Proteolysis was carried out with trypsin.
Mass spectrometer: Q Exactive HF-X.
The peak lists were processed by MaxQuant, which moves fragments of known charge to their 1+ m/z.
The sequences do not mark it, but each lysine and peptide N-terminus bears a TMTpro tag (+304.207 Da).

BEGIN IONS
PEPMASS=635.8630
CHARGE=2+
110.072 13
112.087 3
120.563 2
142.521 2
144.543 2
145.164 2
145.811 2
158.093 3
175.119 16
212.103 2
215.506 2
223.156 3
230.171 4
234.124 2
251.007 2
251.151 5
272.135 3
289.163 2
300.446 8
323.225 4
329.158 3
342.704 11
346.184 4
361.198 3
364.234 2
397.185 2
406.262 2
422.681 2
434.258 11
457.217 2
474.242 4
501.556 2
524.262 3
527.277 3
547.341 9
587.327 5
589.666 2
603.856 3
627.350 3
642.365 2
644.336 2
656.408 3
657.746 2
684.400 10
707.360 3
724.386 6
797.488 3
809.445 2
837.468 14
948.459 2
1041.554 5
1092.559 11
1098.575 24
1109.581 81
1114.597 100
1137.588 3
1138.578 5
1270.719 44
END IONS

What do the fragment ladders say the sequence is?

Precursor at m/z 635.8630 and 2+, hence neutral mass 1269.711 Da.

y series, C-terminal residue first, counted from water plus a proton (19.018):
y1 175.119: +156.101 = R
y2 289.163: +114.044 = N
y3 346.184: +57.021 = G
y4 474.242: +128.058 = Q
y5 587.327: +113.085 = L/I
y6 724.386: +137.059 = H
y7 837.468: +113.082 = L/I
Mass difference, last y ion to MH+: 433.25 = E with the terminal +304.21

From the N-terminus, the b series, with one proton (1.007) as its origin:
b1 434.258: +433.251 = E with the terminal +304.21
b2 547.341: +113.083 = L/I
b3 684.400: +137.059 = H
b4 797.488: +113.088 = L/I

Answer: the peptide is ELHIQGNR, with calculated mass 1269.711 Da. These steps cannot tell L from I.

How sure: 99%
Fragment matches: 110.072: Imm-H | 112.087: Imm-R-NH3 | 158.093: y1-NH3+ | 175.119: y1+ | 272.135: y2-NH3+ | 289.163: y2+ | 329.158: y3-NH3+ | 346.184: y3+ | 364.234: int. LHI | 406.262: a1+ | 434.258: b1+ | 457.217: y4-NH3+ | 474.242: y4+ | 547.341: b2+ | 587.327: y5+ | 627.350: prec-NH3++ | 656.408: a3+ | 684.400: b3+ | 707.360: y6-NH3+ | 724.386: y6+ | 797.488: b4+ | 837.468: y7+ | 1270.719: prec+